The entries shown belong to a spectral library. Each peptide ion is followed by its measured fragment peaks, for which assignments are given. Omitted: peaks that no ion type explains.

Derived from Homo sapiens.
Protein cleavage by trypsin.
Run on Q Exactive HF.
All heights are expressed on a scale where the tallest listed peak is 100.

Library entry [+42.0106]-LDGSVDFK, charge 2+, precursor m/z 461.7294
(72.081 m/z, 10.72) [immonium V]
(84.081 m/z, 13.77) [immonium K-NH3]
(86.097 m/z, 36.25) [immonium L/I]
(120.081 m/z, 22.79) [immonium F]
(128.107 m/z, 100.00) [a1]
(129.102 m/z, 21.62) [y1-H2O]
(130.086 m/z, 10.15) [y1-NH3]
(147.113 m/z, 18.87) [y1]
(215.102 m/z, 12.81) [internal VD]
(243.134 m/z, 7.58) [a2]
(253.118 m/z, 5.46) [b2-H2O]
(271.129 m/z, 8.39) [b2]
(276.170 m/z, 4.32) [y2-H2O]
(294.181 m/z, 37.65) [y2]
(328.149 m/z, 4.38) [b3]
(359.155 m/z, 3.92) [internal DGSV]
(397.172 m/z, 5.47) [b4-H2O]
(409.208 m/z, 9.91) [y3]
(508.277 m/z, 3.22) [y4]
(652.330 m/z, 16.42) [y6]
(767.355 m/z, 13.31) [y7]
Probability correct: 90%